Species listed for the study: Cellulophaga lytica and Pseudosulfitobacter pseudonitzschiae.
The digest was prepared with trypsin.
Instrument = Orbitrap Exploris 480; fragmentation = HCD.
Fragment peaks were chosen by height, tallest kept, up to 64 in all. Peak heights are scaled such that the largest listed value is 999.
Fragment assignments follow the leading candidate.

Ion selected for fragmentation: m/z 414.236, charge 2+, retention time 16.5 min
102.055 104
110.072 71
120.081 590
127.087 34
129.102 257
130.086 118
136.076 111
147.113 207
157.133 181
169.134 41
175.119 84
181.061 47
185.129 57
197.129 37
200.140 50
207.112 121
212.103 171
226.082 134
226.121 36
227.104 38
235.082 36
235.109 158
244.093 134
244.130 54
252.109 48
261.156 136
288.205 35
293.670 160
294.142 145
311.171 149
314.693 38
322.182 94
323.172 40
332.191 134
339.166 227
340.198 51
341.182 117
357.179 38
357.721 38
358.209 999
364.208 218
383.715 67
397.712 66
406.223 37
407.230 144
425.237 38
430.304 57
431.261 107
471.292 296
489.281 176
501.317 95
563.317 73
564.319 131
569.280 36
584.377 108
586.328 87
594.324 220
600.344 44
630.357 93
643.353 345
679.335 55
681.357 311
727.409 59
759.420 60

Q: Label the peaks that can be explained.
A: y1 +K at 147.113, y2 +N at 261.156, y3 +P at 358.209, y4 +L at 471.292, y5 +L at 584.377, b2 +EN at 244.093, b3 +L at 357.179, b6 +LPN at 681.357, y1-18 at 129.102, y1-17 at 130.086, y2-17 at 244.130, y3-18 at 340.198, y3-17 at 341.182, b2-18 at 226.082, b3-18 at 339.166, a1 at 102.055

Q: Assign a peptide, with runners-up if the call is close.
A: ENLLPNK
Confidence: 0.99

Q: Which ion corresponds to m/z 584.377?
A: m/z 584.377: y5, the last 5 residues (LLPNK), charge 1+.

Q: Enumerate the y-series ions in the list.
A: y1, y2, y3, y4 and y5.

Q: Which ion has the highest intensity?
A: mz=358.209; ion=y3; description=the last 3 residues (PNK), charge 1+